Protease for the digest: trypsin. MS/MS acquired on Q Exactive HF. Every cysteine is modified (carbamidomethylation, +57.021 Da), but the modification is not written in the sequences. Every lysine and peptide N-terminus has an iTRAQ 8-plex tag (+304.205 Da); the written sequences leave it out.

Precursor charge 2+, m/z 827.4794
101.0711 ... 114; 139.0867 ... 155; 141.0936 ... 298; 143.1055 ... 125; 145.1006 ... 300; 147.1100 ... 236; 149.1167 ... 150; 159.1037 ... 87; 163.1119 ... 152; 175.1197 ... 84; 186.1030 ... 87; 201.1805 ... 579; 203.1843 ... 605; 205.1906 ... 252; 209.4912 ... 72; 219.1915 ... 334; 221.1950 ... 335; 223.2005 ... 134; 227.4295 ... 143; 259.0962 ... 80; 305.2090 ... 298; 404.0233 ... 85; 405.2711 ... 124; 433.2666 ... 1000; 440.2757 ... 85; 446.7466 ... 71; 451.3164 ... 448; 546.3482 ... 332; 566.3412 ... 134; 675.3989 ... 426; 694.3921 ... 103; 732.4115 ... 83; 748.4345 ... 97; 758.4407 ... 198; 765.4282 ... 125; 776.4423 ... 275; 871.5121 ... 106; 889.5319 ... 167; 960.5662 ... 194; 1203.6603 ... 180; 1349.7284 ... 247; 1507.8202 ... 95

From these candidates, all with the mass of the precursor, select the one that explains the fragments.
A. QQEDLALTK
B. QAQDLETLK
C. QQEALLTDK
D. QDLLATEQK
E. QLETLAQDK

E.

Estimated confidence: very strong
Peak annotations: 433.2666 [b1], 451.3164 [y1], 675.3989 [b3], 546.3482 [b2], 305.2090 [intact tag], 776.4423 [b4], 758.4407 [b4-H2O], 960.5662 [b6], 1203.6603 [b8], 889.5319 [b5], 566.3412 [y2], 765.4282 [y4], 405.2711 [a1], 101.0711 [Imm-Q], 871.5121 [b5-H2O], 694.3921 [y3]